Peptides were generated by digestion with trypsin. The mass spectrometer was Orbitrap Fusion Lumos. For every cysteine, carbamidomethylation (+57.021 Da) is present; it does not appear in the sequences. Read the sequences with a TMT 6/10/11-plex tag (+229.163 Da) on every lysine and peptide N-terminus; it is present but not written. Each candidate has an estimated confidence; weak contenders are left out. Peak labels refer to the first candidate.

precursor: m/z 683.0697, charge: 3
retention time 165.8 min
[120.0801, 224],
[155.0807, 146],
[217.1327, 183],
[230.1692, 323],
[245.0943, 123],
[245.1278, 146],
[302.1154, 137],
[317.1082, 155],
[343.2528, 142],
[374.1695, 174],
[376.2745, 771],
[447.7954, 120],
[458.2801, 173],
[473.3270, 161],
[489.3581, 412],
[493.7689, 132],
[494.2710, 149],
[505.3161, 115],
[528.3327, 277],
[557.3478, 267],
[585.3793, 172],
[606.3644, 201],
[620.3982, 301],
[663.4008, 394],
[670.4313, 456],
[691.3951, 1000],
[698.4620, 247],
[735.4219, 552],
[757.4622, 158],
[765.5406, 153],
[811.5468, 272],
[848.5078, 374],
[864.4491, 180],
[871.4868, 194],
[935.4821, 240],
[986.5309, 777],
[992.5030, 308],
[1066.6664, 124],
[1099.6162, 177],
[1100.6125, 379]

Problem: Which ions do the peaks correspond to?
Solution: {"376.2745": "y1 +K", "505.3161": "y2 +E", "606.3644": "y3 +T", "864.4491": "y5 +EE", "343.2528": "b1 +L", "585.3793": "b3 +LE", "698.4620": "b4 +L", "811.5468": "b5 +I", "1066.6664": "b8-H2O", "230.1692": "whole tag"}

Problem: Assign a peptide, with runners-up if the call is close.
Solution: LLELITATVEETEK [high]

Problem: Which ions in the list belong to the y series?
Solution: y1, y2, y3 and y5.